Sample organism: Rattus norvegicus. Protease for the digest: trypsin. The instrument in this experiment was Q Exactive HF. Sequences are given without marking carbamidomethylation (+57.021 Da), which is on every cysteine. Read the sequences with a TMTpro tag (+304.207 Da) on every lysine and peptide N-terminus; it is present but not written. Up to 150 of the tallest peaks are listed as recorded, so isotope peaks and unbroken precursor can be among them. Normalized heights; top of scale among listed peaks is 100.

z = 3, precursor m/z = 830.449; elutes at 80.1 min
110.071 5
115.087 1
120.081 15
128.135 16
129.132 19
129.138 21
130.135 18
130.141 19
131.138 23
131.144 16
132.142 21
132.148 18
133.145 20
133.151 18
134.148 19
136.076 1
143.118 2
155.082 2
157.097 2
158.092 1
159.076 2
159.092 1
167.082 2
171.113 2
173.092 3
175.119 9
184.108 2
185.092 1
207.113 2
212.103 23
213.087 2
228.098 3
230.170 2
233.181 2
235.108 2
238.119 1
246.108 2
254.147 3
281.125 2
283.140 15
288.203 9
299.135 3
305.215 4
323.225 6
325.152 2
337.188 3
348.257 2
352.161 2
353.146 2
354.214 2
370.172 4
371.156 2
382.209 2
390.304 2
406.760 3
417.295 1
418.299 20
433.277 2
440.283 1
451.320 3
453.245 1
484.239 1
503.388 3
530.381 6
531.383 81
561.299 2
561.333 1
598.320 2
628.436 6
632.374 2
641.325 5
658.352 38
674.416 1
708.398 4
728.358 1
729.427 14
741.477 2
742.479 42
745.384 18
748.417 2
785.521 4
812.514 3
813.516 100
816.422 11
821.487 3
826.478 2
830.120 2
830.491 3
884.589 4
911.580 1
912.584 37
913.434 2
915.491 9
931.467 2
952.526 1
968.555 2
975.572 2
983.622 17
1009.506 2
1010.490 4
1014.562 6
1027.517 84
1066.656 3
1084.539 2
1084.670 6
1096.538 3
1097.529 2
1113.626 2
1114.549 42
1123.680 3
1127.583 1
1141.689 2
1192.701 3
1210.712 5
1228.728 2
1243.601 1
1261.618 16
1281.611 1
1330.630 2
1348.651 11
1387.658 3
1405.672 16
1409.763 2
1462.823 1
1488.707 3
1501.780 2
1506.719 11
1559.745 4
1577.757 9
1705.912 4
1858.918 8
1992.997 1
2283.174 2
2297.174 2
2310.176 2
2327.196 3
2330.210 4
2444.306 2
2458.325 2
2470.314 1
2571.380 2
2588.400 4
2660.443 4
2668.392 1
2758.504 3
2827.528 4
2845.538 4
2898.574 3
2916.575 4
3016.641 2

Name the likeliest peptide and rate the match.
LIPNAVATGSFSPNASPGSEIR
Reliability: confident

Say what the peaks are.
- imm(F), 120.081
- reporter ion, 128.135
- reporter ion, 129.132
- reporter ion, 129.138
- reporter ion, 130.135
- reporter ion, 130.141
- reporter ion, 131.138
- reporter ion, 131.144
- reporter ion, 132.142
- reporter ion, 132.148
- reporter ion, 133.145
- reporter ion, 133.151
- reporter ion, 134.148
- AV-CO internal, 143.118
- PG internal, 155.082
- SP-CO internal, 157.097
- y1-NH3, 158.092
- TG internal, 159.076
- SP-H2O internal, 167.082
- AV internal, 171.113
- AT internal, 173.092
- y1, 175.119
- PN-CO internal, 184.108
- SP internal, 185.092
- SF-CO internal, 207.113
- PN internal, 212.103
- TGS-H2O internal, 228.098
- SF internal, 235.108
- TGS internal, 246.108
- SPN-H2O internal, 281.125
- PNA internal, 283.140
- y2, 288.203
- SPN internal, 299.135
- tag ion, 305.215
- SPNA internal, 370.172
- PGSE internal, 371.156
- PNAV internal, 382.209
- a1, 390.304
- b1, 418.299
- PNAVA internal, 453.245
- PGSEI internal, 484.239
- a2, 503.388
- b2, 531.383
- y5, 561.299
- b3, 628.436
- y6-NH3, 641.325
- y6, 658.352
- y7-NH3, 728.358
- b4, 742.479
- y7, 745.384
- a5, 785.521
- b5, 813.516
- y8, 816.422
- a6, 884.589
- b6, 912.584
- y9-NH3, 913.434
- b7, 983.622
- y10-H2O, 1009.506
- y10-NH3, 1010.490
- y10, 1027.517
- b8-H2O, 1066.656
- b8, 1084.670
- y11-H2O, 1096.538
- y11, 1114.549
- b9-H2O, 1123.680
- b9, 1141.689
- b10-H2O, 1210.712
- b10, 1228.728
- y12-H2O, 1243.601
- y12, 1261.618
- y13-H2O, 1330.630
- y13, 1348.651
- y14-H2O, 1387.658
- y14, 1405.672
- b12, 1462.823
- y15-H2O, 1488.707
- y15, 1506.719
- y16-H2O, 1559.745
- y16, 1577.757